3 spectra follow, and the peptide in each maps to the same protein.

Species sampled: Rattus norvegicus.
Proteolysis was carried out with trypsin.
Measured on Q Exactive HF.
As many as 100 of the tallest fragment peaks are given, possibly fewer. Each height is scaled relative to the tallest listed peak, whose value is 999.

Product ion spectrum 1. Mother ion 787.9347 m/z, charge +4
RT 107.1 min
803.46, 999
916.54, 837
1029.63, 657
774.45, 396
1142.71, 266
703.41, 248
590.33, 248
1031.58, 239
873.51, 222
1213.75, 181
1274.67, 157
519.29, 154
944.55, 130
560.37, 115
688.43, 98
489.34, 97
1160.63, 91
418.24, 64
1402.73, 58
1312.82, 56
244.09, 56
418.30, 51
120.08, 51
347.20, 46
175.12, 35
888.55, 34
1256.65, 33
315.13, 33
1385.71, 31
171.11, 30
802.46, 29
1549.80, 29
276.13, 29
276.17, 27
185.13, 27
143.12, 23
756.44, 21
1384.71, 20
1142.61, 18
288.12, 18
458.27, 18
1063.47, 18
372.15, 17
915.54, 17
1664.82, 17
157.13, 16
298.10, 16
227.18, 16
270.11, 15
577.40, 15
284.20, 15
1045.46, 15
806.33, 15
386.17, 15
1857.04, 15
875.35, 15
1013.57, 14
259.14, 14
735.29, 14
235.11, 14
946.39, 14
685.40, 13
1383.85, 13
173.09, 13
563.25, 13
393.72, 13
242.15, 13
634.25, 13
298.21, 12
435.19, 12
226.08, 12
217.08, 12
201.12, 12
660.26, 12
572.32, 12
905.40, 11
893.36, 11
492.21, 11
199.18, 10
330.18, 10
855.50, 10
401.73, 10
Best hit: (tmtpro)-IAAQDLLLAVATDFQNESAVALATAATR - confident
Explained peaks:
120.08 imm F
143.12 AV-CO internal
157.13 LA-CO internal
171.11 AV internal
173.09 AT internal
175.12 y1
185.13 LA internal
199.18 LL-CO internal
217.08 TD internal
227.18 LL internal
242.15 AVA internal
244.09 QD internal
259.14 y2-NH3
270.11 ATD-H2O internal
276.13 FQ internal
276.17 y2
284.20 LAV internal
288.12 ATD internal
298.21 LLA internal
315.13 AQD internal
330.18 y3-NH3
347.20 y3
372.15 QNE internal
386.17 AAQD internal
418.24 y4
418.30 b1
435.19 ATDF internal
489.34 b2
492.21 TDFQ internal
519.29 y5
560.37 b3
572.32 y6-H2O
590.33 y6
685.40 y7-H2O
688.43 b4
703.41 y7
756.44 y8-H2O
774.45 y8
803.46 b5
855.50 y9-H2O
873.51 y9
888.55 a6
916.54 b6
944.55 y10
1013.57 y11-H2O
1029.63 b7
1031.58 y11
1142.61 y12-H2O
1142.71 b8
1160.63 y12
1213.75 b9
1256.65 y13-H2O
1274.67 y13
1312.82 b10
1383.85 b11
1384.71 y14-H2O
1385.71 y14-NH3
1402.73 y14
1549.80 y15
1664.82 y16
1857.04 b15-H2O

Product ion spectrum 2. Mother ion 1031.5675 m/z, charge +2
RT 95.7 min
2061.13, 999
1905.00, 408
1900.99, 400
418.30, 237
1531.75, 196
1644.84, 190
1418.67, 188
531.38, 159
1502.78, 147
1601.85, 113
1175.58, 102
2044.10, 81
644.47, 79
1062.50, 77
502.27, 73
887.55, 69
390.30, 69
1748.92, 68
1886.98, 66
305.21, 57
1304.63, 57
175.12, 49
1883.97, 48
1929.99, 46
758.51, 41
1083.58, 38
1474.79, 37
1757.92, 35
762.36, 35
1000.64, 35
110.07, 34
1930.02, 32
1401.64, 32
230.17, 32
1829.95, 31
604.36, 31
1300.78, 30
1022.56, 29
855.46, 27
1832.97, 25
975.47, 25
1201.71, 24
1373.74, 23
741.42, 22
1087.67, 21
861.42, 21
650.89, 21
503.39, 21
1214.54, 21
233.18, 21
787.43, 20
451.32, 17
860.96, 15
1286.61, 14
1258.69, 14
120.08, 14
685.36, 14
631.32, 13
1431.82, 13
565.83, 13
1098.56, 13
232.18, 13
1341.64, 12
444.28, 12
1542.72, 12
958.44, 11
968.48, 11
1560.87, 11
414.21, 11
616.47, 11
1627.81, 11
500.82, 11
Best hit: (tmtpro)-LIINELSNVMEANAAR - confident
Explained peaks:
175.12 y1
305.21 cleaved tag
390.30 a1
414.21 y4-NH3
418.30 b1
502.27 y5
503.39 a2
531.38 b2
616.47 a3
631.32 y6
644.47 b3
758.51 b4
762.36 y7
861.42 y8
887.55 b5
958.44 y9-NH3
975.47 y9
1000.64 b6
1022.56 precursor-H2O++
1062.50 y10
1087.67 b7
1175.58 y11
1201.71 b8
1286.61 y12-H2O
1300.78 b9
1304.63 y12
1401.64 y13-NH3
1418.67 y13
1431.82 b10
1531.75 y14
1560.87 b11
1627.81 y15-NH3
1644.84 y15

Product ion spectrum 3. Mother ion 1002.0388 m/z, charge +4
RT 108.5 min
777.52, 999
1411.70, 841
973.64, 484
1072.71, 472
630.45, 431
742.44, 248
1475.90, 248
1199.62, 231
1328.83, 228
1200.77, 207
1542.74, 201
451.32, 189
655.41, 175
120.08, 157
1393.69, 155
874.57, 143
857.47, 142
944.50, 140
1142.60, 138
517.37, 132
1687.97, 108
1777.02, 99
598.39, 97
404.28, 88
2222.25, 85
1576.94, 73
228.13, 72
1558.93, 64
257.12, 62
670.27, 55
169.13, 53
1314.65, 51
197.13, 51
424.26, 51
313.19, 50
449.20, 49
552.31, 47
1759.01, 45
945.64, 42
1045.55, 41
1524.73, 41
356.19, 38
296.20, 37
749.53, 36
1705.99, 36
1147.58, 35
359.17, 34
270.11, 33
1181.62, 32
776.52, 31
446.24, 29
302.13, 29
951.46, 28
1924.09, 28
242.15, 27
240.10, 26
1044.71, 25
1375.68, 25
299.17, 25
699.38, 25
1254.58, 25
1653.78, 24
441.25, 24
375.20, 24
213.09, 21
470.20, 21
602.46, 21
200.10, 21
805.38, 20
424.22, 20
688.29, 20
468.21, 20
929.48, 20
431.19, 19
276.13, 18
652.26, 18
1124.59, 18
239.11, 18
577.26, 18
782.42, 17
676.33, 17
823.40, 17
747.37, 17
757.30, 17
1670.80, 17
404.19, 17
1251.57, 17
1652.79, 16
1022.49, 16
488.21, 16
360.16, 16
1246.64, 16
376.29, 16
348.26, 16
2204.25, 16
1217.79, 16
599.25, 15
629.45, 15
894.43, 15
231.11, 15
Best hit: (tmtpro)-VLIFPVVQQFTEAFVQALQMPDGPTSDSGFK(tmtpro) - confident
Explained peaks:
120.08 imm F
169.13 PV-CO internal
197.13 PV internal
200.10 QA internal
213.09 PD internal
228.13 VQ internal
242.15 LQ internal
257.12 QQ internal
270.11 PDG internal
276.13 QF internal
296.20 PVV internal
299.17 VQA internal
302.13 TEA internal
313.19 QAL internal
356.19 VQQ internal
375.20 FVQ internal
376.29 a1
404.19 QQF internal
404.28 b1
424.26 PVVQ internal
441.25 QALQ internal
446.24 AFVQ internal
451.32 y1
468.21 PDGPT internal
517.37 b2
552.31 PVVQQ internal
598.39 y2
602.46 a3
630.45 b3
655.41 y3
699.38 PVVQQF internal
742.44 y4
749.53 a4
777.52 b4
857.47 y5
874.57 b5
944.50 y6
945.64 a6
973.64 b6
1044.71 a7
1045.55 y7
1072.71 b7
1124.59 y8-H2O
1142.60 y8
1181.62 y9-H2O
1199.62 y9
1200.77 b8
1314.65 y10
1328.83 b9
1393.69 y11-H2O
1411.70 y11
1475.90 b10
1524.73 y12-H2O
1542.74 y12
1558.93 b11-H2O
1576.94 b11
1652.79 y13-H2O
1653.78 y13-NH3
1670.80 y13
1687.97 b12-H2O
1705.99 b12
1759.01 b13-H2O
1777.02 b13
1924.09 b14
2204.25 b17-H2O
2222.25 b17

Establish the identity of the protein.
Importin 9 (Ipo9, D4A857).

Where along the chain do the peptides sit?
VLIFPVVQQFTEAFVQALQMPDGPTSDSGFK (235-265), IAAQDLLLAVATDFQNESAVALATAATR (400-427), LIINELSNVMEANAAR (920-935).

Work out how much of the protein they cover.
covered=75; length=1041 residues; coverage=7%